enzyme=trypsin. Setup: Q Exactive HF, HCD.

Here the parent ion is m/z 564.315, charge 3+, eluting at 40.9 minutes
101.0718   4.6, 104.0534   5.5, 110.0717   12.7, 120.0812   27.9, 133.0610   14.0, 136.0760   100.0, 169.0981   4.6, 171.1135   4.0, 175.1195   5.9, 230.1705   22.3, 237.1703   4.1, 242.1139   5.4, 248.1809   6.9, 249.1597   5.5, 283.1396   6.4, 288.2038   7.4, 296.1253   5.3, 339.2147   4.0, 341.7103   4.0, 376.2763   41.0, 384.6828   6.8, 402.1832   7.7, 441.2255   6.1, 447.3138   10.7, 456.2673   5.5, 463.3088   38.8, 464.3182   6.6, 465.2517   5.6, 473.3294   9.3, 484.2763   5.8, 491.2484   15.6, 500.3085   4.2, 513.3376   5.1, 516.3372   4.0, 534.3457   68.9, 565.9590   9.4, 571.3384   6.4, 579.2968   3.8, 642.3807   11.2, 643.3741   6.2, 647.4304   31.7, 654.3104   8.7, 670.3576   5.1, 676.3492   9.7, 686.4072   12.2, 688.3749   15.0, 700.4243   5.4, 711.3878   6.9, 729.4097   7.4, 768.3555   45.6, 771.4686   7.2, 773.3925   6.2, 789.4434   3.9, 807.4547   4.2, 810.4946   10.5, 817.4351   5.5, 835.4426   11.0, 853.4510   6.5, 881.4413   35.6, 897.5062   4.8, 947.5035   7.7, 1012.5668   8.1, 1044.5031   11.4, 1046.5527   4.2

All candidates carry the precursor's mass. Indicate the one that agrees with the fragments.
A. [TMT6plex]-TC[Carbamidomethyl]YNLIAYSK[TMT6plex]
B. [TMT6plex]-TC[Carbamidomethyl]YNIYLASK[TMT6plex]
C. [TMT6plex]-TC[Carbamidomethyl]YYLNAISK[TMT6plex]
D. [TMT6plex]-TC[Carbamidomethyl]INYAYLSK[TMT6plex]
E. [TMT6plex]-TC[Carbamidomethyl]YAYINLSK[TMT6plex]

B, sequence [TMT6plex]-TC[Carbamidomethyl]YNIYLASK[TMT6plex]. Per candidate, the matched b and y ions number 7 for A, 10 for B, 6 for C, 5 for D and 4 for E.

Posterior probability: 99%
Labelled peaks: 376.28 (y1), 463.31 (y2), 534.35 (y3), 647.43 (y4), 810.49 (y5), 491.25 (b2), 654.31 (b3), 768.36 (b4), 881.44 (b5), 1044.50 (b6), 516.34 (y3-H2O), 853.45 (a5), 136.08 (imm. Y), 230.17 (cleaved tag)